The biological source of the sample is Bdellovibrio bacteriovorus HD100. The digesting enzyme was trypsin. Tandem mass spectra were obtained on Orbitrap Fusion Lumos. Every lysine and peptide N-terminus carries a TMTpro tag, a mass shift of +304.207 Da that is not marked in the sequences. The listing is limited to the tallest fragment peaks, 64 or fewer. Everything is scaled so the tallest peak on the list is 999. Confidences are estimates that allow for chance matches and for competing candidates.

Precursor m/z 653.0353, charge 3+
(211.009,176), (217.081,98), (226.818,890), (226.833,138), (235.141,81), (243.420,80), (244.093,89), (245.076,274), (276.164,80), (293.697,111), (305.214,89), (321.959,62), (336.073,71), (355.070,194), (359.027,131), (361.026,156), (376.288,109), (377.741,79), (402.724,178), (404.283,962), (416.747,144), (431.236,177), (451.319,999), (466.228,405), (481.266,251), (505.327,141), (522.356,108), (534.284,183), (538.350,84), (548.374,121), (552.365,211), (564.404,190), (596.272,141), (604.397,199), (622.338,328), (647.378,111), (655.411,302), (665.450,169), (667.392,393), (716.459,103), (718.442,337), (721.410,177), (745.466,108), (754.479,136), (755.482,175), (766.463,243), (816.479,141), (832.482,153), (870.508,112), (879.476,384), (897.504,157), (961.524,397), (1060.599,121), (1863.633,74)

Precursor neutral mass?
The neutral mass is 1956.084 Da, from (m/z − 1.00728) × 3.

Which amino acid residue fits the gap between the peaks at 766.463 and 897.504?
The gap equals 131.041 and corresponds to methionine (M), which has a residue mass of 131.040.

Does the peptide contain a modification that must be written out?
Modifications to report: none.

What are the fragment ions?
305.214 tag ion, 451.319 y1, 505.327 b2, 552.365 y2, 604.397 b3, 667.392 y3, 718.442 b4, 766.463 y4, 832.482 b5, 897.504 y5, 961.524 b6, 1060.599 b7

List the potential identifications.
ISVNNEVMVDTK - 99%

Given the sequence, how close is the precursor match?
Against the calculated m/z of 653.0355, the error is -0.3 ppm.

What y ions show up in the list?
y1, y2, y3, y4 and y5.